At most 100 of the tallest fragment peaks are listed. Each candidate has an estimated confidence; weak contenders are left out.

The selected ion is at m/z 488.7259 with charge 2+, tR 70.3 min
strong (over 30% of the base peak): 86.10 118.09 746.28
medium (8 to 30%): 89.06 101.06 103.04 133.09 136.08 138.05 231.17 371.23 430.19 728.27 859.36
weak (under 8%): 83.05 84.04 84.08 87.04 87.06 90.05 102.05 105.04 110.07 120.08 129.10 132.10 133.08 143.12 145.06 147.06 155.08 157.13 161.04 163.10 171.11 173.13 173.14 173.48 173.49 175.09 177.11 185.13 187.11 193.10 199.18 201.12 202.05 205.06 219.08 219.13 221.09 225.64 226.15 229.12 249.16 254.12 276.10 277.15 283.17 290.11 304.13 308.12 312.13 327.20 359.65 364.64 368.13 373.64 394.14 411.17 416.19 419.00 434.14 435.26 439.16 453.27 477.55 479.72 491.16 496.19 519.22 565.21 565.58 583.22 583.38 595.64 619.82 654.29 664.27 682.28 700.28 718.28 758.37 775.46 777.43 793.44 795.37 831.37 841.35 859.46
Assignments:
L/I immonium	86.10
y1	118.09
Y immonium	136.08
internal GS	145.06
b2-CH4SO	155.08
internal GY-CO	193.10
internal M(ox)G	205.06
b2	219.08
internal GY	221.09
y2	231.17
internal YL-CO	249.16
b3	276.10
internal YL	277.15
internal YGS-H2O	290.11
internal YGS	308.12
internal M(ox)GY	368.13
a4	411.17
b4	439.16
p-H2O^2	479.72
b5	496.19
b6-CH4SO	519.22
b6-H2O	565.21
b6	583.22
b7-CH4SO	682.28
a7	718.28
b7-H2O	728.27
b7	746.28
y7	758.37
b8-CH4SO	795.37
a8	831.37
b8-H2O	841.35
b8	859.36
Ranked matches:
  AM(ox)GYGSYLV (0.99)
PTMs: oxidation on M2 | Chemical formula: C44H65N9O14S | Calculated mass: 975.4372 Da | Share of listed intensity explained: 55%

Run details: Origin (species): Homo sapiens. The study characterises the HLA class I immunopeptidome of an Ewing sarcoma cell line expressing HLA-A*02:01 to find presented epitopes of the tumour-associated antigen LOXHD1. Cells were analysed before and after interferon gamma exposure, and the eluted peptides were fractionated into pools before LC-MS. No protease step here; the peptides were measured undigested. Precursors were fragmented using HCD; instrument: Orbitrap Fusion.